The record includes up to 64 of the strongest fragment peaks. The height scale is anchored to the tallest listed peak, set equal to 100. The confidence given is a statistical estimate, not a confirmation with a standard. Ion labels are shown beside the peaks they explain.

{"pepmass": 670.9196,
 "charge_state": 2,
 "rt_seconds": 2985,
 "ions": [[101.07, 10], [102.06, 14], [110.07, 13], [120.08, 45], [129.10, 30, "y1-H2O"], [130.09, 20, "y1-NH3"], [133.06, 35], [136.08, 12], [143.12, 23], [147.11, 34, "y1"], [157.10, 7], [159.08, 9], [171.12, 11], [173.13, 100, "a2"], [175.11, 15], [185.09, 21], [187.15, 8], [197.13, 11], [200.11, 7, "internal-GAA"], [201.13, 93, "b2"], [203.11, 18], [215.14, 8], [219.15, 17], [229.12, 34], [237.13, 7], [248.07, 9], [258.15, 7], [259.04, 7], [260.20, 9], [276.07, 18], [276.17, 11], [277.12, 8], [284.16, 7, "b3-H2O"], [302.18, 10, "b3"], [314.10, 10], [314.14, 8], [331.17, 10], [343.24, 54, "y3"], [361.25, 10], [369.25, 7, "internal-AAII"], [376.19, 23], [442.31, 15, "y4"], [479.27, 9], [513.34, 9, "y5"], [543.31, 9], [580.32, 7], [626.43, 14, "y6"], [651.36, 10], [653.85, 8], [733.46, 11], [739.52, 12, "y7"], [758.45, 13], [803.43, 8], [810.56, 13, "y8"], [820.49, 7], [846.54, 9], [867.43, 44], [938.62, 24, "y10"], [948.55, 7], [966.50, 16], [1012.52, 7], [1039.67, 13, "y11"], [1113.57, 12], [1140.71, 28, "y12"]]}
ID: TVTTGAAIIAVPVK
How sure: confident
Also possible: n/a
Formula: C61H109N15O18 | Bonds covered: 10 of 13 | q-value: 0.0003 | Protein: 2-C-methyl-D-erythritol 4-phosphate cytidylyltransferase (ispD, A0A7Z8CZU1) | Location: 125-138 | Taxon: Carnobacterium divergens | Measured neutral mass: 1339.825 Da

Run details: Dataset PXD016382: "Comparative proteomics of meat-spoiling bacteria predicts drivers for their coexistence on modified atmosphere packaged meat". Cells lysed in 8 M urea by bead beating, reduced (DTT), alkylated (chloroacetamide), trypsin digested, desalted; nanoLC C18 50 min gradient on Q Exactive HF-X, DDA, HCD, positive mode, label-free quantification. The sample: material: bacterial cells; medium: meat simulation medium; time: exponential growth phase. Digested with trypsin. Mass spectrometer Q Exactive HF-X, fragmentation HCD.